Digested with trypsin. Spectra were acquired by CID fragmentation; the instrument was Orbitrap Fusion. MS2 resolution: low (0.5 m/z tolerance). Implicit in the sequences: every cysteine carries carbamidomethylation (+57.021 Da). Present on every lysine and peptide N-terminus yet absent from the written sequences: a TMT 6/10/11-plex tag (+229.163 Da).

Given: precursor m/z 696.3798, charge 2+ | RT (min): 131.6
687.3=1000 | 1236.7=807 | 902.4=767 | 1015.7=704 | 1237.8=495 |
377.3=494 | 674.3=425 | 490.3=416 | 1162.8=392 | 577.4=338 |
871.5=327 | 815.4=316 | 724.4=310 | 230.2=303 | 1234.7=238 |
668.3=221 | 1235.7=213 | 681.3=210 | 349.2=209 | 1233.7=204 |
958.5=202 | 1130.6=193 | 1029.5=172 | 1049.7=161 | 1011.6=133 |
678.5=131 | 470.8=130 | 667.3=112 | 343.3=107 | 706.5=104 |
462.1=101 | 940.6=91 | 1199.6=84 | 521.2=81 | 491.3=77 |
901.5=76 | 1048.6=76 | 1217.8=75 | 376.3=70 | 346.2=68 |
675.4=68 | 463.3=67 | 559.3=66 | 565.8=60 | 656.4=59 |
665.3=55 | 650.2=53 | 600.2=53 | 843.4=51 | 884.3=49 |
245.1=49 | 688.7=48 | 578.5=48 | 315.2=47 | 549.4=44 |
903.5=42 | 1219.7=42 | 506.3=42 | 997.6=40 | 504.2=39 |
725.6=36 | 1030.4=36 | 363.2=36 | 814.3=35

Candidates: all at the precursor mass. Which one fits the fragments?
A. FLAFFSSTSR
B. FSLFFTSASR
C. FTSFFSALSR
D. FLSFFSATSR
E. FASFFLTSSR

D. Number of matched b and y ions: 8 for A, 10 for B, 5 for C, 15 for D and 5 for E.

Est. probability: 99%
Interpreted peaks: y3 363.2; y5 521.2; y6 668.3; y7 815.4; y8 902.4; y9 1015.7; b1 377.3; b2 490.3; b3 577.4; b4 724.4; b5 871.5; b6 958.5; b7 1029.5; b8 1130.6; y2-NH3 245.1; y3-NH3 346.2; y5-NH3 504.2; y6-H2O 650.2; y9-H2O 997.6; b3-H2O 559.3; b4-H2O 706.5; b6-H2O 940.6; b7-H2O 1011.6; b9-H2O 1199.6; a1 349.2; a3 549.4; prec-H2O++ 687.3; b2 isotope 491.3; b3 isotope 578.5; y8 isotope 903.5; b7 isotope 1030.4